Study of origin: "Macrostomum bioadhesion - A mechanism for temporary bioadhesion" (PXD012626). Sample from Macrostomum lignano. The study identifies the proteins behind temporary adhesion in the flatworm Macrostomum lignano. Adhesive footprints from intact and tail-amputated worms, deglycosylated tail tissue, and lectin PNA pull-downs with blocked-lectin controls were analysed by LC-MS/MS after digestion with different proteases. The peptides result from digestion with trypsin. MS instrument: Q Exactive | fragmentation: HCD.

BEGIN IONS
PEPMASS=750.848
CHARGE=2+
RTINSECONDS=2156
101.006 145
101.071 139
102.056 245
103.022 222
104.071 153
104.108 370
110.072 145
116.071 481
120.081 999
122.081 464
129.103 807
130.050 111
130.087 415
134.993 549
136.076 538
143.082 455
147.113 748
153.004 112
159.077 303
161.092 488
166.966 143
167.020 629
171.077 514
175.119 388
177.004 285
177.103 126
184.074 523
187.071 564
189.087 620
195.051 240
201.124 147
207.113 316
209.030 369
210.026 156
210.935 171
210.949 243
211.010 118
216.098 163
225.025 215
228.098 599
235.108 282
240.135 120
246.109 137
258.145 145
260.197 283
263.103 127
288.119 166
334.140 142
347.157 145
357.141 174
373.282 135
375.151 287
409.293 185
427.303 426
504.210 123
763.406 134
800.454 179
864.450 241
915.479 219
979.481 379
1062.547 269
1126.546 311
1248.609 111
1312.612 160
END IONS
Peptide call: STGEFDTNM[+15.9949]ELIK
Chance of being right: 99%
Runners-up: none close
Calculated mass: 1499.6814 Da; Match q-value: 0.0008; Measured neutral mass: 1499.681 Da
Peak labels:
147.11	y1
260.20	y2
373.28	y3
763.41	y6
864.45	y7
979.48	y8
1126.55	y9
1312.61	y11
189.09	b2
246.11	b3
375.15	b4
129.10	y1-H2O
130.09	y1-NH3
800.45	y7-CH4SO
915.48	y8-CH4SO
1062.55	y9-CH4SO
1248.61	y11-CH4SO
171.08	b2-H2O
228.10	b3-H2O
357.14	b4-H2O
504.21	b5-H2O
161.09	a2
347.16	a4
288.12	internal TGE
334.14	internal GEF
102.06	imm(E)
120.08	imm(F)